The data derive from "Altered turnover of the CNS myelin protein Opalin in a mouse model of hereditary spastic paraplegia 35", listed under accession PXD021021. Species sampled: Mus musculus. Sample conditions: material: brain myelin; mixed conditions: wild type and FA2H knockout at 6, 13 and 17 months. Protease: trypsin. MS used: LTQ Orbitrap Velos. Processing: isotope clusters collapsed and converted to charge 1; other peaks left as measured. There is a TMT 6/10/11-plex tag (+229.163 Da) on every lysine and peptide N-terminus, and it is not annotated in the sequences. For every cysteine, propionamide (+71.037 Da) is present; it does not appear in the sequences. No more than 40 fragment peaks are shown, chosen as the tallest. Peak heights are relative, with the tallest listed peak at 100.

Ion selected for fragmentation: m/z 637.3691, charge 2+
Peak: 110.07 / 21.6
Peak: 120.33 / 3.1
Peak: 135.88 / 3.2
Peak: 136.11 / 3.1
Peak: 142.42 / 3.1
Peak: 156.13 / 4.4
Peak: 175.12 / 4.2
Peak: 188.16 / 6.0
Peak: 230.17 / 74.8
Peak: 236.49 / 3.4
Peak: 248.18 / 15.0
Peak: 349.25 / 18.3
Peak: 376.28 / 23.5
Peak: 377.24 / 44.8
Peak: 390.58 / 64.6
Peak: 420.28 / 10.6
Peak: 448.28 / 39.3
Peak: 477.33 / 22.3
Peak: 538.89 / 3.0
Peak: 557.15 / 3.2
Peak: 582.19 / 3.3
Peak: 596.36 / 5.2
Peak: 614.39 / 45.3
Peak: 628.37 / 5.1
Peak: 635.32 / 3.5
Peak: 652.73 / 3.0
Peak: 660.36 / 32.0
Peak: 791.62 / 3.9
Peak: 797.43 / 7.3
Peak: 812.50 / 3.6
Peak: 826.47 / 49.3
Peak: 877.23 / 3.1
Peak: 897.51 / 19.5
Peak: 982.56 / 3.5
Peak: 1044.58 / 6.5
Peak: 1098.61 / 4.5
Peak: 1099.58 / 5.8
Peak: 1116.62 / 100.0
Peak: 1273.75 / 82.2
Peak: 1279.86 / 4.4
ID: FAPN[+0.9840]HTK [0.98]
Formula: C53[13C]8H94N12[15N]2O15 | Monoisotopic mass: 1272.7232 Da | Cleavages seen: 5 of 6 | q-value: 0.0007 | Precursor neutral mass: 1272.724 Da | Residues whose order the peaks leave open: P3-N4
Fragment annotation:
ion	m/z
imm(H)	110.07
intact tag	230.17
a1	349.25
y1	376.28
b1	377.24
a2	420.28
b2	448.28
y2	477.33
y3	614.39
precursor-18(2+)	628.37
b4	660.36
b5	797.43
y5	826.47
y6	897.51
precursor	1273.75